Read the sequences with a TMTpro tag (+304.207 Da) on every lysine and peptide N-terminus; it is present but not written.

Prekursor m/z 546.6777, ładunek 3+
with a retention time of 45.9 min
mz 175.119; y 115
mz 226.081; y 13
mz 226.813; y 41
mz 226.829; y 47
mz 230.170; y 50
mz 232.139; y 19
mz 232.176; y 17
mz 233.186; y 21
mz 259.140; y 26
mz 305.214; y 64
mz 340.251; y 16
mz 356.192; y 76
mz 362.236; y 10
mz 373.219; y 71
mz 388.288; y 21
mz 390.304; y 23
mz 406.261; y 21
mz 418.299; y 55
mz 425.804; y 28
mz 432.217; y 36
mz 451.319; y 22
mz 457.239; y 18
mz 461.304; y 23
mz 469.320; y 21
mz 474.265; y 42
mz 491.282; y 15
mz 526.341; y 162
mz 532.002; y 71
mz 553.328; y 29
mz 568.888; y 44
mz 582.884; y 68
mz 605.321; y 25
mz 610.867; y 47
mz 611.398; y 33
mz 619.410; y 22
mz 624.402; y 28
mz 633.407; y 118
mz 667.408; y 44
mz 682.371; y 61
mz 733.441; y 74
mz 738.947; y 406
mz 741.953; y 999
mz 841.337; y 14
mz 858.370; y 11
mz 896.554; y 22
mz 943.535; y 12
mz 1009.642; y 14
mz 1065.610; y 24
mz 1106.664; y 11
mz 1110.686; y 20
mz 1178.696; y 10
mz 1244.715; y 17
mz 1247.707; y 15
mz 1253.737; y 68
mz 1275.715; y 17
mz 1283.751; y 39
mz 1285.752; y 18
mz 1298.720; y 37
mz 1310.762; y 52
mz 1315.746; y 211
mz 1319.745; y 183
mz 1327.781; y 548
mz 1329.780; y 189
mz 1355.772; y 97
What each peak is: 175.119 [y1+ +R], 373.219 [y3+ +PT], 474.265 [y4+ +T], 610.867 [y8++], 418.299 [b1+ +I], 425.804 [b2++ +K], 469.320 [b3++ +S], 526.341 [b4++ +N], 582.884 [b5++ +I], 633.407 [b6++ +T], 259.140 [y2-NH3+], 356.192 [y3-NH3+], 457.239 [y4-NH3+], 624.402 [b6-H2O++], 390.304 [a1+], 305.214 [whole tag]
Call: IKSNITPTR (confidence 0.99)
Modified residues: only the fixed ones
Chemical formula: C60[13C]14H130N16[15N]4O20
Calculated mass: 1637.0121 Da
Matched intensity: 20%
Neutral mass: 1637.011 Da
Residues whose order the peaks leave open: P7-T8

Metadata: Protease: trypsin. Spectra were acquired on Orbitrap Fusion Lumos.